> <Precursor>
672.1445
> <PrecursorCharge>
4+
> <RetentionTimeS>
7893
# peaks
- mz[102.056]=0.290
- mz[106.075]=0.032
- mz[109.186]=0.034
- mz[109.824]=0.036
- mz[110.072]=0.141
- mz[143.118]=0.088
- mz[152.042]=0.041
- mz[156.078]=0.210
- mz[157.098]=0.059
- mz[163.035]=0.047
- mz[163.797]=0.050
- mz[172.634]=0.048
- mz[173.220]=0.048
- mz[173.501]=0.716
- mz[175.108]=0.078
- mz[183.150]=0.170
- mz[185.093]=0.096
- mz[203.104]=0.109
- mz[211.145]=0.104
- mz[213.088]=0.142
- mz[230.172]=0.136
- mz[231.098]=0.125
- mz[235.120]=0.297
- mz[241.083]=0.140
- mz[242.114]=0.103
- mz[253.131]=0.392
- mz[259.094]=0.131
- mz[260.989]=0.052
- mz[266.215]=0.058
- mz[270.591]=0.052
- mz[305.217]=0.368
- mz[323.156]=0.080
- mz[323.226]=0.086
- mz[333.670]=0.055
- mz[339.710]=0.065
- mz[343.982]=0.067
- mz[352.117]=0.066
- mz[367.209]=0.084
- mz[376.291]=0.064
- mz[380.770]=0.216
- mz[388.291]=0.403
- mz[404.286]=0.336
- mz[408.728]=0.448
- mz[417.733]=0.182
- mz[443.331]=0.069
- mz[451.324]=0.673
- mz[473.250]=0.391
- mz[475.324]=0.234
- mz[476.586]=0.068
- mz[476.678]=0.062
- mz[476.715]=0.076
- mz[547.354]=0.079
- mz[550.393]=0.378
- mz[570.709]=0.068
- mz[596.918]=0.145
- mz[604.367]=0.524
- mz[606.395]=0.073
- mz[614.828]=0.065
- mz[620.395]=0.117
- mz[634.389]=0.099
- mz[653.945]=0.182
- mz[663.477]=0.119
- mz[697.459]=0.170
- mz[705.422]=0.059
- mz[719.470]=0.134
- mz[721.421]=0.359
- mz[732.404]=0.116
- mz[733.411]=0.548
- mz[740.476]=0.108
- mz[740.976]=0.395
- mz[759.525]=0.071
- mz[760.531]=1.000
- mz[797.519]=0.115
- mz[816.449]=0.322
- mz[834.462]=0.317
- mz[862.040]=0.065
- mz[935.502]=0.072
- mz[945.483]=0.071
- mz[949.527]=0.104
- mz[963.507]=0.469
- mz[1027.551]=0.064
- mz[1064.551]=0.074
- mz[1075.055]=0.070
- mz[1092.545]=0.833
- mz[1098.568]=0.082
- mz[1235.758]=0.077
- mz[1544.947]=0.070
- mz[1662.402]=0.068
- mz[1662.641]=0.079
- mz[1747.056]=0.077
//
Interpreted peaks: {"102.056": "immonium E", "183.150": "int(PL-CO)", "203.104": "int(ET-CO)", "211.145": "int(PL)", "213.088": "int(ET-H2O)", "231.098": "int(ET)", "241.083": "int(EE-H2O)", "259.094": "int(EE)", "305.217": "whole tag", "376.291": "a1", "380.770": "y4(2+)", "404.286": "b1", "451.324": "y1", "475.324": "b2", "547.354": "int(NK(+304.21))", "550.393": "y2", "596.918": "y5(2+)", "604.367": "b3", "634.389": "int(SNK(+304.21))", "653.945": "y6(2+)", "663.477": "y3", "697.459": "y7(2+)", "721.421": "int(SSNK(+304.21))", "733.411": "b4", "740.976": "y8(2+)", "760.531": "y4", "797.519": "y9(2+)", "816.449": "b5-H2O", "834.462": "b5", "862.040": "y10(2+)", "935.502": "a6", "945.483": "b6-H2O", "963.507": "b6", "1064.551": "a7", "1092.545": "b7"}
Best candidate: (+304.21)-VAEETEEISSNK(+304.21)PLVK(+304.21) (almost certain)
PTMs: a TMTpro tag on the N-terminus, a TMTpro tag on K12 and a TMTpro tag on K16; Precursor mass error: +2.6 ppm; Cleavages seen: 15 of 15; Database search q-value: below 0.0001; Source protein: Craniofacial development protein 1 (Cfdp1, O88271); Location: 131-146; Species: Mus musculus; Observed mass: 2684.549 Da

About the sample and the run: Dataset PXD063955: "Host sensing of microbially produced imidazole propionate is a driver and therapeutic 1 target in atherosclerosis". In terms of species, the sample is from Mus musculus. For digestion, trypsin was used. The instrument in this experiment was Orbitrap Fusion; ions were fragmented by HCD.